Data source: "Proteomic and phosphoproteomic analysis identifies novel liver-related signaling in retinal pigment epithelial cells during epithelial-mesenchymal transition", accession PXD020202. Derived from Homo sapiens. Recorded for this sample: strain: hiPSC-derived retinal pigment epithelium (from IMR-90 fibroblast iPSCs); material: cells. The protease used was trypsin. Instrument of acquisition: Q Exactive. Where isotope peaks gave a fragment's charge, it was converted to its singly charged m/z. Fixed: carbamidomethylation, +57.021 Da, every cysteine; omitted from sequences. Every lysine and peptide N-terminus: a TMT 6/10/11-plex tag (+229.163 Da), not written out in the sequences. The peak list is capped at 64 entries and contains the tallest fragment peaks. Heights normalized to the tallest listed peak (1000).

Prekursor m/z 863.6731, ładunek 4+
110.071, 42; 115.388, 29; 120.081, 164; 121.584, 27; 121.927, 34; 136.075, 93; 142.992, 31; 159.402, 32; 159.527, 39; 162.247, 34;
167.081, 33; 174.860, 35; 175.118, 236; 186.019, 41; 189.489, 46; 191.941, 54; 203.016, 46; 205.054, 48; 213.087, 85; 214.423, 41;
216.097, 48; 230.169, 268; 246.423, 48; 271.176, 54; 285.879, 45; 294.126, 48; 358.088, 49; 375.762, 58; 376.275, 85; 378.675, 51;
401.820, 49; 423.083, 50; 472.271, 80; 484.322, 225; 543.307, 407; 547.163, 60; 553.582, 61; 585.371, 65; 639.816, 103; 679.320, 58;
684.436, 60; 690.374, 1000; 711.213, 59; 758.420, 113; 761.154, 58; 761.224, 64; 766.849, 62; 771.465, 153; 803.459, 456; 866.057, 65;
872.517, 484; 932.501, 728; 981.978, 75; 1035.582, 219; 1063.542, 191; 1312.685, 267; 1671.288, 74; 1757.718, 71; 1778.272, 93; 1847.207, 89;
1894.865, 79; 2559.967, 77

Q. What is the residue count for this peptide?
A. Number of residues: 28.

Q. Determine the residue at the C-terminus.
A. That is arginine (R).

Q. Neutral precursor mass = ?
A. Computed: 3450.663 Da. Method: (m/z − 1.00728) × 4.

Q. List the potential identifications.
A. NQAFIEMNTEEAANTM[+15.9949]VNYYTSVTPVLR [confident, 99%]

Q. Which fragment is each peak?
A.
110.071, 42 [none]; 115.388, 29 [none]; 120.081, 164 [Imm-F]; 121.584, 27 [none]; 121.927, 34 [none]; 136.075, 93 [Imm-Y]; 142.992, 31 [none]; 159.402, 32 [none]; 159.527, 39 [none]; 162.247, 34 [none];
167.081, 33 [none]; 174.860, 35 [none]; 175.118, 236 [y1]; 186.019, 41 [none]; 189.489, 46 [none]; 191.941, 54 [none]; 203.016, 46 [none]; 205.054, 48 [none]; 213.087, 85 [none]; 214.423, 41 [none];
216.097, 48 [int NT]; 230.169, 268 [whole tag]; 246.423, 48 [none]; 271.176, 54 [y2-NH3]; 285.879, 45 [none]; 294.126, 48 [none]; 358.088, 49 [none]; 375.762, 58 [none]; 376.275, 85 [none]; 378.675, 51 [none];
401.820, 49 [none]; 423.083, 50 [none]; 472.271, 80 [b2]; 484.322, 225 [y4]; 543.307, 407 [b3]; 547.163, 60 [none]; 553.582, 61 [none]; 585.371, 65 [y5]; 639.816, 103 [none]; 679.320, 58 [none];
684.436, 60 [y6]; 690.374, 1000 [b4]; 711.213, 59 [none]; 758.420, 113 [none]; 761.154, 58 [none]; 761.224, 64 [none]; 766.849, 62 [none]; 771.465, 153 [y7]; 803.459, 456 [b5]; 866.057, 65 [none];
872.517, 484 [y8]; 932.501, 728 [b6]; 981.978, 75 [none]; 1035.582, 219 [y9]; 1063.542, 191 [b7]; 1312.685, 267 [y11]; 1671.288, 74 [none]; 1757.718, 71 [none]; 1778.272, 93 [none]; 1847.207, 89 [none];
1894.865, 79 [none]; 2559.967, 77 [none]